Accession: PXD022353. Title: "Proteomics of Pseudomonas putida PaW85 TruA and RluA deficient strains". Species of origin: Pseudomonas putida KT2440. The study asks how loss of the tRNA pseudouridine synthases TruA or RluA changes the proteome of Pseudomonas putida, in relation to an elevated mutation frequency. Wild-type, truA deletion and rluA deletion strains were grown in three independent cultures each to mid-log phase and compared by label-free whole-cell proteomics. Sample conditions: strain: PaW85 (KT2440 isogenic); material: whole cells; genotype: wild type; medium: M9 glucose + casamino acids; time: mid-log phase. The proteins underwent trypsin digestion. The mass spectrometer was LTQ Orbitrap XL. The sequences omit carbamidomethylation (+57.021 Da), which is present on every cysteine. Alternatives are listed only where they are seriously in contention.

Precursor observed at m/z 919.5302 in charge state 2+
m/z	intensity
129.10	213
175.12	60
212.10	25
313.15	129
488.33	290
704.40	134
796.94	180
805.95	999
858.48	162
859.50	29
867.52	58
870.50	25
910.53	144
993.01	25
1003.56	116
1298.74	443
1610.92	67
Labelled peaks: {"175.12": "y1", "488.33": "y4", "704.40": "y6", "1003.56": "y9", "1298.74": "y12", "805.95": "y15^2", "796.94": "y15-18^2", "910.53": "prec-18^2", "212.10": "internal PN", "313.15": "internal PNT"}
Assignment: VKPNTPVVAIDTDGKKR, 90%
Formula: C80H140N24O25; Mass error: +2.0 ppm; Bonds covered: 6 of 16; Order not fixed by the main ion series: V1-K2, P3-T5, P6-V8, A9-D11, T12-D13, G14-K16